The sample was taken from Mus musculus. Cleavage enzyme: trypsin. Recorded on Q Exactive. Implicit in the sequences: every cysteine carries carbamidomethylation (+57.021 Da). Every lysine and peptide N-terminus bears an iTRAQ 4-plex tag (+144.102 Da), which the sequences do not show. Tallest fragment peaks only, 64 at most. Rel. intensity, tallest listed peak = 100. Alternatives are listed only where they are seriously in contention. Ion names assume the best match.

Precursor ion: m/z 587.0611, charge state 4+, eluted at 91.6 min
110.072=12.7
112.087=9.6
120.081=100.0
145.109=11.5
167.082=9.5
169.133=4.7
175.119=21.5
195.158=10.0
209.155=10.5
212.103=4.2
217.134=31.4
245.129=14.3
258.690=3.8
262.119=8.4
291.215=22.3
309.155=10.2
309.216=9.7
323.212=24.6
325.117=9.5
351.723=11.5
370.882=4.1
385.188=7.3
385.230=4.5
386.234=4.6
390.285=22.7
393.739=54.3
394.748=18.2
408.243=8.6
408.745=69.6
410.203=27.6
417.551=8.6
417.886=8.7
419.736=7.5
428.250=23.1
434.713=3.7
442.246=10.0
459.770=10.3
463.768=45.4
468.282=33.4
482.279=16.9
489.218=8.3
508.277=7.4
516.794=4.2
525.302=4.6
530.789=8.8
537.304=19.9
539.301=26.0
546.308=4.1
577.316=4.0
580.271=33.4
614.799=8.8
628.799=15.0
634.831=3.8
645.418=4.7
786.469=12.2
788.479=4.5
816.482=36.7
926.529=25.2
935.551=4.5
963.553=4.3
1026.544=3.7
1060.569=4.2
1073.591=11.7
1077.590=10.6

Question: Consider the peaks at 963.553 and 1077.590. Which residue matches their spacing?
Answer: Gap 114.037: asparagine (N), residue mass 114.043.

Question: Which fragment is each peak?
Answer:
175.119 y1 +R
786.469 y5
393.739 y5²⁺
209.155 b1²⁺ +K
258.690 b2²⁺ +V
645.418 b3 +E
323.212 b3²⁺
351.723 b4²⁺ +G
816.482 b5 +N
408.745 b5²⁺
963.553 b6 +F
482.279 b6²⁺
1077.590 b7 +N
539.301 b7²⁺
385.230 y5-NH3²⁺
428.250 y6-H3PO4²⁺
926.529 y7-H3PO4
463.768 y7-H3PO4²⁺
1073.591 y8-H3PO4
537.304 y8-H3PO4²⁺
1060.569 b7-NH3
530.789 b7-NH3²⁺
935.551 a6
212.103 internal NP
217.134 internal PF-CO
245.129 internal PF
262.119 internal NF
112.087 immonium R-NH3
120.081 immonium F
145.109 tag ion

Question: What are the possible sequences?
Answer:
1. KVEGNFNPFAS[Phospho]PQKNR, probability 0.99

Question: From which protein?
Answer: Protein ILRUN (Ilrun, Q3TT38), residues 205 to 220.

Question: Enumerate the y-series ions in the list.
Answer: y1 and y5.

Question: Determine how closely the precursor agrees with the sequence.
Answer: With a calculated m/z of 587.0586, the error comes to +4.2 ppm.

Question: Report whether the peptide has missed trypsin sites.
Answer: 2 found, after K1 and K14.